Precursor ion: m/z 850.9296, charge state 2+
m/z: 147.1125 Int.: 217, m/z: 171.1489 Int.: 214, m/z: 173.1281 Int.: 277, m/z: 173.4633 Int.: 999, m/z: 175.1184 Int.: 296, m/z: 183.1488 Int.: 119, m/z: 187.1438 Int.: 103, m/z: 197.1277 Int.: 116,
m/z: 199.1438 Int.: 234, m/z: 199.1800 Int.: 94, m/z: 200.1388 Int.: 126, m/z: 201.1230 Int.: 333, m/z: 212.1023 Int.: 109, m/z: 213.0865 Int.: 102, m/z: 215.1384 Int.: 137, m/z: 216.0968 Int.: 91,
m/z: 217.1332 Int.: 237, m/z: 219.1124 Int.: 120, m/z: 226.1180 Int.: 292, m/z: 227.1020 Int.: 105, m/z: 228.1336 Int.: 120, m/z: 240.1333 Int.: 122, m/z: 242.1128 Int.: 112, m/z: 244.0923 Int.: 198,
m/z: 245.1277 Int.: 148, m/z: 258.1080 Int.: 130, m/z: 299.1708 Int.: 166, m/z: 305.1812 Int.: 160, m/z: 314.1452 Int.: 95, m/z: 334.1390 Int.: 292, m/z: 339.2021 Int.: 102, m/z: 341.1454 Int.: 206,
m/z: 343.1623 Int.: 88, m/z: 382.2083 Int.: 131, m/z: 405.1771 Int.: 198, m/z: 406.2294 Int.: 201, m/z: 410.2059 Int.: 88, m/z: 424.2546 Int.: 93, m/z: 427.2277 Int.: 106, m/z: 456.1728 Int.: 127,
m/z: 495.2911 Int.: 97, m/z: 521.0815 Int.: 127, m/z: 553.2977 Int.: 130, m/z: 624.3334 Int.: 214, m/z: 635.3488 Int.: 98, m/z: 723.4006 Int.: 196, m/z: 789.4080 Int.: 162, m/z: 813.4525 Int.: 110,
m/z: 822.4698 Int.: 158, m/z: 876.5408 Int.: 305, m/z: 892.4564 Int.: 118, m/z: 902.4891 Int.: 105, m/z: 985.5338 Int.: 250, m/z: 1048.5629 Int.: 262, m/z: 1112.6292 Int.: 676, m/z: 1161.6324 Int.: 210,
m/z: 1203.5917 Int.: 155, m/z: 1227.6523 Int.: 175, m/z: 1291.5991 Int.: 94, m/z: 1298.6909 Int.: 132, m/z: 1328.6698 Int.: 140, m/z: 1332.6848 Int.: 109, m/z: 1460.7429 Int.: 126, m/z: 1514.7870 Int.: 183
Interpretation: FPQDDLYVVAFTGTK
Probability correct: 99%
Modified residues: none; Theoretical neutral mass: 1699.8457 Da; Bond coverage: 10 of 14; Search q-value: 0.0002; Order not shown by the fragments: F1-P2, D4-L6, G13-T14
Peaks accounted for:
m/z 147.1125: y(1)
m/z 217.1332: a(2)
m/z 245.1277: b(2)
m/z 305.1812: y(3)
m/z 406.2294: y(4)
m/z 553.2977: y(5)
m/z 624.3334: y(6)
m/z 723.4006: y(7)
m/z 822.4698: y(8)
m/z 985.5338: y(9)
m/z 1328.6698: y(12)

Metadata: The protein sample was treated with trypsin for digestion. Acquired on Orbitrap Fusion with HCD.